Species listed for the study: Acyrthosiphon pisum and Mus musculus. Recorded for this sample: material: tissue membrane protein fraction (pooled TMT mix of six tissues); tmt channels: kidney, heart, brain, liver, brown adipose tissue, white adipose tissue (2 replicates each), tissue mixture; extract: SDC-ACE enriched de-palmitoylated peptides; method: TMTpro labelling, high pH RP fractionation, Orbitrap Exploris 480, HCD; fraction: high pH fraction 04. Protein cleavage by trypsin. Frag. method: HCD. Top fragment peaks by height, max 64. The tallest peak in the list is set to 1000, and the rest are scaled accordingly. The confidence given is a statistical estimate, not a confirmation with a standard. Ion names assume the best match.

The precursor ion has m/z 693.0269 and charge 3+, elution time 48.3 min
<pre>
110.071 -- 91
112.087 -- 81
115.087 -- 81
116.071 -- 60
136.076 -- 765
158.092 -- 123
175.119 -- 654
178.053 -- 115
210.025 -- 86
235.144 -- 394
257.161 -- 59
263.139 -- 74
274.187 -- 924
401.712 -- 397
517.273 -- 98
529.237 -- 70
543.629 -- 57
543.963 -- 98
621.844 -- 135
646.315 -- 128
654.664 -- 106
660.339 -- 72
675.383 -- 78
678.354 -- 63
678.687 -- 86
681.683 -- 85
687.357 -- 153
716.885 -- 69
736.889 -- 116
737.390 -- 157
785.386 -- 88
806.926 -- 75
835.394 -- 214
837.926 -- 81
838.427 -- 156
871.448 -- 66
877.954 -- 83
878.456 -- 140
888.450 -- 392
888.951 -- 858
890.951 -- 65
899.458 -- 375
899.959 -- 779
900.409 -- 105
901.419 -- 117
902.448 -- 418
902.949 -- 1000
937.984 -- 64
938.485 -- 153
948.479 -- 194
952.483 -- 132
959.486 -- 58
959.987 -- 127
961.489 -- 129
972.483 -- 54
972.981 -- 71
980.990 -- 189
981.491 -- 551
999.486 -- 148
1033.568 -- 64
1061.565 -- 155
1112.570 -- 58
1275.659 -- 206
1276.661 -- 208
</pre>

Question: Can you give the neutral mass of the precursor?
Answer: Neutral mass: 2076.059 Da; formula: (m/z − 1.00728) × 3.

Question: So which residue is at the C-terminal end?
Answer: Arginine, R.

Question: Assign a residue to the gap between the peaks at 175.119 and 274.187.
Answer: Difference 99.068, in line with valine (V) (residue mass 99.068).

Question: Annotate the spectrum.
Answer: y1 at 175.119; y2 at 274.187; y4 at 517.273; y5 at 646.315; y6^2+ at 401.712; y10^2+ at 621.844; y12^2+ at 736.889; b2 at 263.139; b7 at 835.394; b8 at 948.479; b9 at 1061.565; b11 at 1275.659; b14^2+ at 837.926; b15^2+ at 902.448; y1-NH3 at 158.092; y2-NH3 at 257.161; y6-NH3 at 785.386; y7-NH3 at 900.409; y8-NH3 at 999.486; y9-NH3 at 1112.570; y15-NH3^2+ at 899.458; y16-NH3^2+ at 980.990; a2 at 235.144; a9 at 1033.568; prec-NH3^3+ at 687.357; RENE internal at 529.237; immonium R-NH3 at 112.087; immonium Y at 136.076; y12^2+ iso1 at 737.390; b14^2+ iso1 at 838.427; y15-NH3^2+ iso1 at 899.959; y7-NH3 iso1 at 901.419; b11 iso1 at 1276.661

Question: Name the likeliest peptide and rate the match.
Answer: VYGERTELLVDRENEVR
Probability: 0.99

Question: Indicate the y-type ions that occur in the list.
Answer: y1, y2, y4, y5, y6, y10 and y12.

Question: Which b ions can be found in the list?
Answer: b2, b7, b8, b9, b11, b14 and b15.

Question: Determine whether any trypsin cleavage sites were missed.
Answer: Cleavage was missed after R5 and R12, for a total of 2.